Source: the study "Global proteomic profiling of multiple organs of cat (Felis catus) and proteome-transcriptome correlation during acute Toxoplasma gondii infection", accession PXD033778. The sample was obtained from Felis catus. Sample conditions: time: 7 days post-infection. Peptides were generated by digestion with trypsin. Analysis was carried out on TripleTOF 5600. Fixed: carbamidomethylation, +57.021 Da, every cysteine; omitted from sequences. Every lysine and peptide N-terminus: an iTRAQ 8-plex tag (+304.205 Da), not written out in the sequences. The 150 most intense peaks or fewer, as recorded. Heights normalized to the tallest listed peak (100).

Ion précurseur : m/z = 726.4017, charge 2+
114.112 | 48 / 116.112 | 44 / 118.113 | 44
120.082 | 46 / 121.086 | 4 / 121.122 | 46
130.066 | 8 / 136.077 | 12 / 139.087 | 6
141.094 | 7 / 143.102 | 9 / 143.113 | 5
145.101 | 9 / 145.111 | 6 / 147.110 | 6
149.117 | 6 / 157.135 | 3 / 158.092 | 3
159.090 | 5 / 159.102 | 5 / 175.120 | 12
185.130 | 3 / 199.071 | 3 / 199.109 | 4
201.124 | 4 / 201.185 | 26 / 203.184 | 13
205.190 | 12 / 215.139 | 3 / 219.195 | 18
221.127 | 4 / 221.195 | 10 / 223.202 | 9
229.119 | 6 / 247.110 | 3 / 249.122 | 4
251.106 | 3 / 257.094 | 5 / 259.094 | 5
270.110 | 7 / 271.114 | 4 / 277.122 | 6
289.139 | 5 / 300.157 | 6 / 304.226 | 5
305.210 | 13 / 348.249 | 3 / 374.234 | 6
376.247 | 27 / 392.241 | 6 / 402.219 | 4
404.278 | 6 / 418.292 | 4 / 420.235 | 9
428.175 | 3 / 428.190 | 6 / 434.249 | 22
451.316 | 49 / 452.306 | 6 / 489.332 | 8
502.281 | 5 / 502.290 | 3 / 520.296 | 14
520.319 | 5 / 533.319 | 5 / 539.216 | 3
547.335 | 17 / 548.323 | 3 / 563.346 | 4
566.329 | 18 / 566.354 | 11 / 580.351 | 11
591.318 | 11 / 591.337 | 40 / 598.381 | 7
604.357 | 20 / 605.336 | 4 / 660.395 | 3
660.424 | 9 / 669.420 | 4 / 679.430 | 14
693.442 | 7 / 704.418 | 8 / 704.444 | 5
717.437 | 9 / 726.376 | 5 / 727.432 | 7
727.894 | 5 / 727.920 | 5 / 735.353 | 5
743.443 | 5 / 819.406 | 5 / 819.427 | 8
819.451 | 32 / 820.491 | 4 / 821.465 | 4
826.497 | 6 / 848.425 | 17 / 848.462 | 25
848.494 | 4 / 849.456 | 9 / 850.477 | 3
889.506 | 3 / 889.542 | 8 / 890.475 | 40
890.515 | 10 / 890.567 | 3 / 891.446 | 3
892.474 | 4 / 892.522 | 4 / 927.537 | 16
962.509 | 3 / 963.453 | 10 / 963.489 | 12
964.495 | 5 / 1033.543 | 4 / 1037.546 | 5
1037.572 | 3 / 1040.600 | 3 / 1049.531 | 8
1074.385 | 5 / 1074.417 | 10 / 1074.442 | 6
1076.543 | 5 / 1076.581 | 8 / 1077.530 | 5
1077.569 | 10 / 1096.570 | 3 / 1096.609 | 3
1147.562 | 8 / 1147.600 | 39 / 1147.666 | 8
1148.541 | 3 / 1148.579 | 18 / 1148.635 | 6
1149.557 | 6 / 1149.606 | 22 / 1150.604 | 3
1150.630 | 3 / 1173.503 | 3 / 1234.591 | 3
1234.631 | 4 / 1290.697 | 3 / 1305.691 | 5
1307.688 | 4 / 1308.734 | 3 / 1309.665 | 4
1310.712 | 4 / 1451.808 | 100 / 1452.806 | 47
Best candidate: AIDLMNALMR (90%)
Modifications: only the fixed ones; Bond coverage: 8 of 9; Order not shown by the fragments: L8-M9
Ion assignments: reporter 114.112 | reporter 121.122 | reporter 118.113 | reporter 116.112 | b1 376.247 | y7 848.462 | b3 604.357 | cleaved tag 305.210 | y1 175.120 | y8 963.489 | b4 717.437 | b2 489.332 | y2-NH3 289.139 | y8 isotope 964.495 | y6 735.353 | y9 1076.543 | b7 1033.543 | b5 848.494 | y3-NH3 402.219 | b6 962.509 | y1-NH3 158.092 | a1 348.249